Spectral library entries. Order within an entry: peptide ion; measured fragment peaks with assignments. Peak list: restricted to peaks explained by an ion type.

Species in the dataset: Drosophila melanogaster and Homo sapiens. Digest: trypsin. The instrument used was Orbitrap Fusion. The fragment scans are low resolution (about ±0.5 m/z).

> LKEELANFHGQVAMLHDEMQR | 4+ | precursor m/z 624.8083
120.1|57.8 <immonium F>
242.1|34.9 <b2>
408.3|50.2 <y6^2+>
615.2|30.7 <y10^2+>
629.0|49.8 <y16^3+>
666.6|57.7 <y17^3+ or b6-H2O>
678.2|48.3 <y5>
707.9|67.7 <y12^2+>
746.5|76.5 <y19-H2O^3+>
752.5|100.0 <y19^3+>
795.2|32.5 <y20^3+>
815.3|50.8 <y6>
Est. probability: 0.99